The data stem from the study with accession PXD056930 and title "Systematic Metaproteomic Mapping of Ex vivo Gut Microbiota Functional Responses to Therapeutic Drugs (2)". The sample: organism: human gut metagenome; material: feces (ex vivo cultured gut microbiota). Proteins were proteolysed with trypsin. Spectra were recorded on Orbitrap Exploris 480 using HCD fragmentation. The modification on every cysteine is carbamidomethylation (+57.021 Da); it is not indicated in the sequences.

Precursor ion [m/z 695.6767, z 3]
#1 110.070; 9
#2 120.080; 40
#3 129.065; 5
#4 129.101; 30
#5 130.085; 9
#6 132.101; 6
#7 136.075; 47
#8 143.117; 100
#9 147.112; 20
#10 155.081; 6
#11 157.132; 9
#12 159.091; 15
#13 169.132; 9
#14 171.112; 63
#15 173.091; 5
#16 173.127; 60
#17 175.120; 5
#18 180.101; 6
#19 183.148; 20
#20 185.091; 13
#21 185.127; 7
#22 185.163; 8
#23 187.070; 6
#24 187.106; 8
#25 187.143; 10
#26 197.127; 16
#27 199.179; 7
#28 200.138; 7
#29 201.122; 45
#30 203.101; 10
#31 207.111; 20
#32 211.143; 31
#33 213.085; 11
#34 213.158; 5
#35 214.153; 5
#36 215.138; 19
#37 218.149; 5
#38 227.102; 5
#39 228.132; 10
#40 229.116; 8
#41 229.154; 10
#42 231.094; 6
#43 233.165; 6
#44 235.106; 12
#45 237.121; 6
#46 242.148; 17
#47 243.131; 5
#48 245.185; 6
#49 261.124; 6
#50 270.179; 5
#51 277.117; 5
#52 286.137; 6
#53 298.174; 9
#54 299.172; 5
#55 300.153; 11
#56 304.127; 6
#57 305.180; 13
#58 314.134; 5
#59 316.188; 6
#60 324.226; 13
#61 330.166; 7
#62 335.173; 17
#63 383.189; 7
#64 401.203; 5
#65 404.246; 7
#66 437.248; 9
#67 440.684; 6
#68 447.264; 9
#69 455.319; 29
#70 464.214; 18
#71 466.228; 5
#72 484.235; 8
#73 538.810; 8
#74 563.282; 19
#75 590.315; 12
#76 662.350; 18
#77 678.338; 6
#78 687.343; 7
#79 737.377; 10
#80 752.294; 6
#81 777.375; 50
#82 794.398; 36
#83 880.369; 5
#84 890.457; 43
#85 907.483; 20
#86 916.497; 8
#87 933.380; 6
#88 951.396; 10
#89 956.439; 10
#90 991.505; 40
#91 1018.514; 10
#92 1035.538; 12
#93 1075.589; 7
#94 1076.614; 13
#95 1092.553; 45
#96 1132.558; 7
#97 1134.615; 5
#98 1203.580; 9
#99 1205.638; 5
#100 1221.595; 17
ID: TVESDGYQAVQLGFGEVSAK
Conf.: almost certain, 99%
Mods: none
Precursor mass error: +1.0 ppm
Matched intensity: 36%
Backbone bonds with an ion: 14 of 19
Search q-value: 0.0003
Neutral mass: 2084.008 Da
Stretches of unproven order: T1-V2, S4-Y7, G15-E16
Matched peaks:
173.127 → a(2)+
777.375 → y(8)-NH3+
136.075 → immonium Y
201.122 → b(2)+
890.457 → y(9)-NH3+
120.080 → immonium F
794.398 → y(8)+
129.101 → y(1)-H2O+
907.483 → y(9)+
147.112 → y(1)+
305.180 → y(3)+
590.315 → y(6)+
1035.538 → y(10)+
1018.514 → y(10)-NH3+
737.377 → y(7)+
951.396 → b(9)+
130.085 → y(1)-NH3+
404.246 → y(4)+
330.166 → b(3)+
200.138 → y(2)-H2O+
752.294 → b(7)+
286.137 → internal GEV
933.380 → b(9)-H2O+
218.149 → y(2)+
880.369 → b(8)+
1205.638 → y(12)+
1134.615 → y(11)+